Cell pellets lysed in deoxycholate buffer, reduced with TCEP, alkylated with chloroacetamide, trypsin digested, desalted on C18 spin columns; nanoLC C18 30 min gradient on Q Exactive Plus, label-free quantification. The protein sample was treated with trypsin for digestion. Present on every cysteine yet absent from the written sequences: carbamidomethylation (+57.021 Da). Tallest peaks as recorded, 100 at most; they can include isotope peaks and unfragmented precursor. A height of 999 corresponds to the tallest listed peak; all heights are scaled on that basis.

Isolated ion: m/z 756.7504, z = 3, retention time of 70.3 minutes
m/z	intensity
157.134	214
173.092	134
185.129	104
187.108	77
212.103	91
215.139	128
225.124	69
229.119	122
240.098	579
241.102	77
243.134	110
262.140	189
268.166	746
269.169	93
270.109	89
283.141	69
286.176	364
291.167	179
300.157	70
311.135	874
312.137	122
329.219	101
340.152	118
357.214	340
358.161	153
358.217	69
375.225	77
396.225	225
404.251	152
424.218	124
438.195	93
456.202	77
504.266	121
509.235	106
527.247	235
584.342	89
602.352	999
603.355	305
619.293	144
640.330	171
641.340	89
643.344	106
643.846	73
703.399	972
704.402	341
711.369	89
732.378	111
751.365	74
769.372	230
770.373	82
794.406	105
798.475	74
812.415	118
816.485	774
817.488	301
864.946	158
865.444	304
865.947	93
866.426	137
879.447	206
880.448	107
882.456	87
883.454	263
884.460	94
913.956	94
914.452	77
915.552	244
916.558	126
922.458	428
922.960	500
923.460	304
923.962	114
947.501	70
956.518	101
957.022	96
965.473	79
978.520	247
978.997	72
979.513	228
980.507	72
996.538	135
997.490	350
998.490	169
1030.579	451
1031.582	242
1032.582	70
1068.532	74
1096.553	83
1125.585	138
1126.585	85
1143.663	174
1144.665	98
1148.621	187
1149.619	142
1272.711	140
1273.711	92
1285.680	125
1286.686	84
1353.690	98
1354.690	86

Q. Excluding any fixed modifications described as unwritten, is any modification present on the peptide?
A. None.

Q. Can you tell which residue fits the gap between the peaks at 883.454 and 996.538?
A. The match is leucine or isoleucine (L/I): gap 113.084, residue mass 113.084.

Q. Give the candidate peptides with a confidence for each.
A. ATLAPDGSVAIELDVLTPTLGSK (99%)

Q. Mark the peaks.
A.
m/z 157.134: internal-LA-CO
m/z 173.092: b2+
m/z 185.129: internal-LA
m/z 187.108: internal-SV
m/z 215.139: internal-TL
m/z 225.124: internal-IE-H2O
m/z 229.119: internal-LD
m/z 243.134: internal-IE
m/z 268.166: b3-H2O+
m/z 269.169: b3-H2O+ 13C
m/z 270.109: internal-PDG
m/z 286.176: b3+
m/z 291.167: y3+
m/z 300.157: internal-TPT
m/z 329.219: a4+
m/z 340.152: internal-ELD-H2O
m/z 357.214: b4+
m/z 358.161: internal-ELD
m/z 358.217: b4+ 13C
m/z 404.251: y4+
m/z 456.202: internal-PDGSV
m/z 527.247: internal-PDGSVA
m/z 584.342: y6-H2O+
m/z 602.352: y6+
m/z 603.355: y6+ 13C
m/z 703.399: y7+
m/z 704.402: y7+ 13C
m/z 794.406: b9-H2O+
m/z 798.475: y8-H2O+
m/z 812.415: b9+
m/z 816.485: y8+
m/z 817.488: y8+ 13C
m/z 865.444: b10-H2O+
m/z 883.454: b10+
m/z 884.460: b10+ 13C
m/z 915.552: y9+
m/z 916.558: y9+ 13C
m/z 956.518: y19++
m/z 957.022: y19++ 13C
m/z 978.520: b11-H2O+
m/z 979.513: b11-H2O+ 13C
m/z 980.507: b11-H2O+ 13C2
m/z 996.538: b11+
m/z 1030.579: y10+
m/z 1031.582: y10+ 13C
m/z 1032.582: y10+ 13C2
m/z 1125.585: b12+
m/z 1126.585: b12+ 13C
m/z 1143.663: y11+
m/z 1144.665: y11+ 13C
m/z 1272.711: y12+
m/z 1273.711: y12+ 13C
m/z 1353.690: b14+
m/z 1354.690: b14+ 13C

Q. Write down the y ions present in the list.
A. y3, y4, y6, y7, y8, y9, y10, y11, y12 and y19.

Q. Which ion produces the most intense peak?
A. For m/z 602.352, the assignment is y6+: the last 6 residues (PTLGSK), charge 1+.

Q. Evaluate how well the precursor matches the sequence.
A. Calc. m/z 756.7493, error +1.5 ppm.